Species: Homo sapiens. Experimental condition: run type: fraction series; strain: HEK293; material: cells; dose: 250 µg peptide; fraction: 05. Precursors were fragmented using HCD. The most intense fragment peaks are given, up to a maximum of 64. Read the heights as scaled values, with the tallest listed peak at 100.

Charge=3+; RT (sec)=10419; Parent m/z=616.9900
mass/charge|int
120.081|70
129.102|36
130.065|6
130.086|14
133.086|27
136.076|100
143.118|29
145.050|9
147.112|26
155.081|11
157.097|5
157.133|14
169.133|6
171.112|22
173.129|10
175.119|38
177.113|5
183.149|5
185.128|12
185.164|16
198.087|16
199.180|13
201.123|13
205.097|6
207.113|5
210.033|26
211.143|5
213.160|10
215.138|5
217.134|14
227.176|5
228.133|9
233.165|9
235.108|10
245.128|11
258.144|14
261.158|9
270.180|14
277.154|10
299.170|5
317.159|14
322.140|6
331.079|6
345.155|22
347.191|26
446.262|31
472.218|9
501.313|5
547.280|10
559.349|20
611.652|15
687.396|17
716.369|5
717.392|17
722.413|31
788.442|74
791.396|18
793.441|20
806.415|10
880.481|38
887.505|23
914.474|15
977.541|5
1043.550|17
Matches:
- IGQFGVGFYSAYLVAEK | 0.90
Elemental formula: C89H129N19O24 | Cleavages seen: 10 of 16 | Precursor neutral mass: 1847.948 Da | Residues whose order the peaks leave open: I1-G2, F4-F8, A15-E16
Peak identities: 147.11 [y1] | 347.19 [y3] | 446.26 [y4] | 559.35 [y5] | 722.41 [y6] | 793.44 [y7] | 880.48 [y8] | 1043.55 [y9] | 171.11 [b2] | 299.17 [b3] | 806.42 [b8] | 129.10 [y1-18] | 130.09 [y1-17] | 258.14 [y2-18] | 143.12 [a2] | 157.10 [internal GV] | 185.16 [internal LV-28] | 205.10 [internal FG] | 207.11 [internal AY-28] | 213.16 [internal LV] | 235.11 [internal AY] | 277.15 [internal YL] | 322.14 [internal YSA] | 120.08 [imm(F)] | 136.08 [imm(Y)]